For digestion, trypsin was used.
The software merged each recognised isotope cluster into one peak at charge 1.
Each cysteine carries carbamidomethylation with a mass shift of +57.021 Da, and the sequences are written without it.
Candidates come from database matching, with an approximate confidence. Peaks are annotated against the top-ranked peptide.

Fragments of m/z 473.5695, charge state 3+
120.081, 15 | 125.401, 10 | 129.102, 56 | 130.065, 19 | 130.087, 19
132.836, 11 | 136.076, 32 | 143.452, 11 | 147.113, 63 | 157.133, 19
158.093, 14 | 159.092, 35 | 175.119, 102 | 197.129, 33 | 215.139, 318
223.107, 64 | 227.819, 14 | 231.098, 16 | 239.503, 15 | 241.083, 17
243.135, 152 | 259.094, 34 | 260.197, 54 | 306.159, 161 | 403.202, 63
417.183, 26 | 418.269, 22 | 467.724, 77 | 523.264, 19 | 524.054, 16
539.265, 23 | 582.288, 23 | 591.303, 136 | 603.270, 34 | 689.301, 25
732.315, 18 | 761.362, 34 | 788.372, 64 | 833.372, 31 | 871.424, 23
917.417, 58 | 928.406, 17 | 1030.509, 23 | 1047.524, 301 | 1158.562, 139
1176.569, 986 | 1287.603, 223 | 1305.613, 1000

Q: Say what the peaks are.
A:
m/z 175.119: y1
m/z 306.159: y2
m/z 591.303: y4
m/z 403.202: y6++
m/z 467.724: y7++
m/z 1047.524: y8
m/z 1176.569: y9
m/z 1305.613: y10
m/z 243.135: b2
m/z 158.093: y1-NH3
m/z 689.301: y5-NH3
m/z 788.372: y6-NH3
m/z 917.417: y7-NH3
m/z 1158.562: y9-H2O
m/z 1287.603: y10-H2O
m/z 215.139: a2
m/z 231.098: int EE-CO
m/z 241.083: int EE-H2O
m/z 259.094: int EE

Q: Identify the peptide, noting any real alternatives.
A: LEELEVDREMR (very high, 99%)